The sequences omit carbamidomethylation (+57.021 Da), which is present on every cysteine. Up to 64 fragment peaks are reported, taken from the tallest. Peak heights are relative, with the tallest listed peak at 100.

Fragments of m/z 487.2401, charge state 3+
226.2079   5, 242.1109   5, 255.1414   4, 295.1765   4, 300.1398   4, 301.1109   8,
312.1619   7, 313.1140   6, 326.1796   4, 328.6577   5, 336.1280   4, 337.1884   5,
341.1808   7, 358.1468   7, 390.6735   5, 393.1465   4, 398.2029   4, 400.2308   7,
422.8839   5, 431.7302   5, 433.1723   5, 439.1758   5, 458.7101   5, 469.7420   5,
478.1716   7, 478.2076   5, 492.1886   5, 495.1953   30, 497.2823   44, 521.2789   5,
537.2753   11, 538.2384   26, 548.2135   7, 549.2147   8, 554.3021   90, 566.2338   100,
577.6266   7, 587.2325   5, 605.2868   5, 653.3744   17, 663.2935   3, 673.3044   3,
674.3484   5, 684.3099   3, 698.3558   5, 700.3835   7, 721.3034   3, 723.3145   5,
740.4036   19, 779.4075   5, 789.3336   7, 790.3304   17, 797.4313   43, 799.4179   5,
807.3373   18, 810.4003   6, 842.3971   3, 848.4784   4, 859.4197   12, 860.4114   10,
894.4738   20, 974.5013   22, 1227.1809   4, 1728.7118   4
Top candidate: HGDQGAPGSVGPAGPR
How sure: 0.99
Elemental formula: C60H94N22O21
Error: +1.4 ppm
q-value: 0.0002
Species: Homo sapiens
Neutral mass: 1458.698 Da
Termini: one end was not made by the enzyme
Peak identities:
- 400.2308: y(4)
- 497.2823: y(5)
- 554.3021: y(6)
- 653.3744: y(7)
- 740.4036: y(8)
- 797.4313: y(9)
- 894.4738: y(10)
- 495.1953: b(5)
- 566.2338: b(6)
- 663.2935: b(7)
- 807.3373: b(9)
- 255.1414: y(2)-NH3
- 312.1619: y(3)-NH3
- 537.2753: y(6)-NH3
- 779.4075: y(9)-H2O
- 478.1716: b(5)-NH3
- 548.2135: b(6)-H2O
- 549.2147: b(6)-NH3
- 789.3336: b(9)-H2O
- 538.2384: a(6)
- 341.1808: int PGSV
- 398.2029: int PGSVG

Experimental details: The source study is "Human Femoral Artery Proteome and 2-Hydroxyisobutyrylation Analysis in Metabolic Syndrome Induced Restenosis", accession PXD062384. The analysed material came from Homo sapiens. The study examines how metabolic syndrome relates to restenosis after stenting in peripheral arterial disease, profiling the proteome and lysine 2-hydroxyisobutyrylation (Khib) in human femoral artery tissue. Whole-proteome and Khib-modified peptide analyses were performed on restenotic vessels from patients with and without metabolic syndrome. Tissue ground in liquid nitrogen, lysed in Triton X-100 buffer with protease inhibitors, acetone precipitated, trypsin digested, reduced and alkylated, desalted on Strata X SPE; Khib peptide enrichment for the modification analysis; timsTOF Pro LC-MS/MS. The peptides result from digestion with trypsin. MS used: timsTOF Pro. Processing: isotope clusters collapsed and converted to charge 1; other peaks left as measured.